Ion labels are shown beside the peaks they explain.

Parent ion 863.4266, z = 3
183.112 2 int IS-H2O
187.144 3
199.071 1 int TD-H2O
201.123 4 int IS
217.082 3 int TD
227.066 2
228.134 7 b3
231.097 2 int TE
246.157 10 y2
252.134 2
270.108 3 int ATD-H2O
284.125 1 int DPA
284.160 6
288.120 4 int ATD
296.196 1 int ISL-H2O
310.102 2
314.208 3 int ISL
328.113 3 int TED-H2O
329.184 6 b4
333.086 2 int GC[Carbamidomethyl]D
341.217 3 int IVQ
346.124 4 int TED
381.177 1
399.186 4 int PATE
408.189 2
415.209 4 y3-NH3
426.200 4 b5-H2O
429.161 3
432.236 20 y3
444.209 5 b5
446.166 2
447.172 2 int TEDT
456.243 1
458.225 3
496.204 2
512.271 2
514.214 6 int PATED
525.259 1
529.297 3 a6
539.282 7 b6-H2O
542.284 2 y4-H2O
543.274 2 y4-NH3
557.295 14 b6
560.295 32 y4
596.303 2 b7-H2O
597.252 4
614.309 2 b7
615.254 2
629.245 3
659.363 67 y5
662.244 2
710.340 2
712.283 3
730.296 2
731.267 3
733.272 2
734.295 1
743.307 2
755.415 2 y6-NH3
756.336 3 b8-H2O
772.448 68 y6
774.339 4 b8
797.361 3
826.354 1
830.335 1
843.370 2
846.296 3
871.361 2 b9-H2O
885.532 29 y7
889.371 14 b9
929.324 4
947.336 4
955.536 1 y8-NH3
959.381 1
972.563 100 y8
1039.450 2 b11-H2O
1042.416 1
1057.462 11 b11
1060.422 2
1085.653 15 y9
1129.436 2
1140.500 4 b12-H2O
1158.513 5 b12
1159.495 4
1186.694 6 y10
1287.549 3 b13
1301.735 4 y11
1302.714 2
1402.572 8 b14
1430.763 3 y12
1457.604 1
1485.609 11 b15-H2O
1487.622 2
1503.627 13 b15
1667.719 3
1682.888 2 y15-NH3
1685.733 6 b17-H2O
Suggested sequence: GVATDLGC[Carbamidomethyl]DPATEDTISLIVQWAR
Probability: 99%
Modifications: carbamidomethylation on C8
Theoretical neutral mass: 2587.2588 Da
Error: -0.3 ppm
Share of listed intensity explained: 85%
Source protein: Gfo/Idh/MocA-like oxidoreductase N-terminal domain-containing protein (BJF96_g6071, A0A2J8C1F0)
Protein positions: 244-267
Protein's organism: Verticillium dahliae
Neutral mass: 2587.258 Da

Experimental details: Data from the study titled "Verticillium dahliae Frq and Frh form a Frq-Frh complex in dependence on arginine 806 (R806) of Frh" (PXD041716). The material is from Verticillium dahliae JR2. The sample: strain: JR2; material: mycelium; medium: simulated xylem medium; time: 2 days; extract: GFP pull-down eluate. Proteins were proteolysed with trypsin. Analysis was carried out on Q Exactive HF. Charge deconvolution was applied to those fragments whose charge was readable.